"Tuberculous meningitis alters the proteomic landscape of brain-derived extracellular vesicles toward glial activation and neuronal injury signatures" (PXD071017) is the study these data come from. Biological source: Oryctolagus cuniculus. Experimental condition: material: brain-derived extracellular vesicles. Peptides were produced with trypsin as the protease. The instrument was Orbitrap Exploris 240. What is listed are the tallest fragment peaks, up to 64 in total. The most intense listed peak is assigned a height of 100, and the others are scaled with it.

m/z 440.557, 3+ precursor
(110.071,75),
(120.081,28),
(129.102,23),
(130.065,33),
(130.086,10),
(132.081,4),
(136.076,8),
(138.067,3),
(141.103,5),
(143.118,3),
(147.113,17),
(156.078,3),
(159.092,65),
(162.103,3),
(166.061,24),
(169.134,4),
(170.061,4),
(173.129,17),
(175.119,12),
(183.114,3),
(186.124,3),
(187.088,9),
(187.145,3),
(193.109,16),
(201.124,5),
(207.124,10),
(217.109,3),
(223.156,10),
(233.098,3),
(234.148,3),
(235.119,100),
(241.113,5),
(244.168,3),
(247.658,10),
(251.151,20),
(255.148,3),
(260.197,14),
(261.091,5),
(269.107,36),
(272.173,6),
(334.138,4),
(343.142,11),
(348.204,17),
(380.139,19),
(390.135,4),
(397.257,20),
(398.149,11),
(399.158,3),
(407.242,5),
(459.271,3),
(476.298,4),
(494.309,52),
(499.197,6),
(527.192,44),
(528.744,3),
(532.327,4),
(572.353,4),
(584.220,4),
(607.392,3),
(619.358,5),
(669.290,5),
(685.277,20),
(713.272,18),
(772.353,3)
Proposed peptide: HMEEWIPHLK
Match confidence: high, 99%
Chemical formula: C61H90N16O15S | Monoisotopic mass: 1318.6492 Da | Backbone bonds with an ion: 8 of 9 | Protein match: ADAM metallopeptidase domain 2 (ADAM2, A0A5F9DME9) | Residues: 564-573 | Organism: Oryctolagus cuniculus
Interpreted peaks: 110.071 imm(H), 129.102 y1-H2O, 130.086 y1-NH3, 147.113 y1, 159.092 imm(W), 207.124 internal PH-CO, 223.156 internal HL-CO, 233.098 internal ME-CO, 235.119 internal PH, 241.113 a2, 247.658 y4(2+), 251.151 internal HL, 260.197 y2, 261.091 internal ME, 269.107 b2, 348.204 internal IPH, 380.139 b3-H2O, 390.135 internal MEE, 397.257 y3, 398.149 b3, 476.298 y4-H2O, 494.309 y4, 499.197 a4, 527.192 b4, 607.392 y5, 685.277 a5, 713.272 b5